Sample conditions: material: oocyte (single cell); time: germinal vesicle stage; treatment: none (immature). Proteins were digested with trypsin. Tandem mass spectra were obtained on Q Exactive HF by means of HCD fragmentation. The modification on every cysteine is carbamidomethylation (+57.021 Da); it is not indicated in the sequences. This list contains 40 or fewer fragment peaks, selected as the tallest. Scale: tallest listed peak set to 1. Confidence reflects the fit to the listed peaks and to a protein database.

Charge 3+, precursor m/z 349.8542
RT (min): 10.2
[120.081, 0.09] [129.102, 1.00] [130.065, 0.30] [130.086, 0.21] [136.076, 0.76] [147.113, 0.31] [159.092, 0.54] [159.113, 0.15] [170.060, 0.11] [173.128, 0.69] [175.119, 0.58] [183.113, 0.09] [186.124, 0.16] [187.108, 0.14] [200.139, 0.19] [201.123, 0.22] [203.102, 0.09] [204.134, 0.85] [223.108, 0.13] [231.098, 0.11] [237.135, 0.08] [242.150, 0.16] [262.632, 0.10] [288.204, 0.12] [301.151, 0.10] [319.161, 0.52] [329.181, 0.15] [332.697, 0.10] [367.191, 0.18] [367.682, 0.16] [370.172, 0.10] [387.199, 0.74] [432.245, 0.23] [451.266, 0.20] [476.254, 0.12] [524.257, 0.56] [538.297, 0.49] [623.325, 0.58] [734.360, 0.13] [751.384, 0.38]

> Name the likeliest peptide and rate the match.
AKTEWLDGK 99%

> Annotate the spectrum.
129.102 y1-H2O
130.086 y1-NH3
147.113 y1
159.092 W immonium
183.113 b2-NH3
186.124 y2-H2O
187.108 y2-NH3
200.139 b2
204.134 y2
301.151 y3-H2O
319.161 y3
432.245 y4

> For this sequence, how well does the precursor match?
We calculate m/z 349.8538, so the error is +1.1 ppm.

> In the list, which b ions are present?
b2.